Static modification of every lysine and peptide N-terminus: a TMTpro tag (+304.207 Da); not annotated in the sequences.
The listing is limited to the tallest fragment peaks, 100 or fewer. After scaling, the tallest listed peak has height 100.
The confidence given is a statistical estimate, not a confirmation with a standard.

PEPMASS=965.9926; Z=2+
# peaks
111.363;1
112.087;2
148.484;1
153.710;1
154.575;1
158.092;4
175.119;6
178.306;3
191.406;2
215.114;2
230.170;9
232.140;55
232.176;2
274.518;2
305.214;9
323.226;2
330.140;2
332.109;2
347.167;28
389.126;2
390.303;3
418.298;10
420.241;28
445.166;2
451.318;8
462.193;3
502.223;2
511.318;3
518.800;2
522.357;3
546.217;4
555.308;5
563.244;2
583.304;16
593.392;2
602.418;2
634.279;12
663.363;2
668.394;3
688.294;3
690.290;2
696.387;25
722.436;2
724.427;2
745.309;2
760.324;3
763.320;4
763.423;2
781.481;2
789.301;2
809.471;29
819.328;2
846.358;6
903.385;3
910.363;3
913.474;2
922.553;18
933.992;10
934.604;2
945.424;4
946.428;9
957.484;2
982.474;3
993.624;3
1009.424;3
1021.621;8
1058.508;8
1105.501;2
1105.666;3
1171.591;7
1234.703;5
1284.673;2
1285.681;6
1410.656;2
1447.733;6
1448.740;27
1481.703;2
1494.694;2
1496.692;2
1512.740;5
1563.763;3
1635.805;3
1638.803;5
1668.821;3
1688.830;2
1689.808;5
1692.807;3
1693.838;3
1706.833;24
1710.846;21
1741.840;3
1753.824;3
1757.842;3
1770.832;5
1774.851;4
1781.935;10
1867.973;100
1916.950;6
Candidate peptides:
  DYLLLVM(ox)EATDDGR - 99%
Mods: oxidation on M7; Elemental formula: C77[13C]7H136N18[15N]2O29S; Calculated monoisotopic mass: 1929.9678 Da; Explained intensity: 47%; Source protein: Adipocyte plasma membrane-associated protein (Apmap, Q9D7N9); Taxon: Mus musculus; Residues the ladder does not order: none
Explained peaks: y2 = 232.140; b4 = 809.471; b1 = 420.241; y3 = 347.167; b3 = 696.387; b5 = 922.553; b2 = 583.304; y6 = 634.279; prec-CH4SO(2+) = 933.992; tag ion = 305.214; b6 = 1021.621; y10-CH4SO = 1058.508; y11-CH4SO = 1171.591; y1 = 175.119; y13-CH4SO = 1447.733; y8-CH4SO = 846.358; a2 = 555.308; y9-CH4SO = 945.424; y5-NH3 = 546.217; y7 = 763.320; y1-NH3 = 158.092; a3 = 668.394; y8 = 910.363; a6 = 993.624; y9 = 1009.424; y4 = 462.193; a4 = 781.481; y3-NH3 = 330.140; y5 = 563.244; y7-H2O = 745.309; y12-CH4SO = 1284.673; prec-NH3(2+) = 957.484; y4-NH3 = 445.166; internal TDD = 332.109; y2-NH3 = 215.114; imm. R-NH3 = 112.087

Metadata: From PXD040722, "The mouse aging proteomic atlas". The biological material was derived from Mus musculus. Proteins were proteolysed with trypsin. The data come from Orbitrap Fusion Lumos.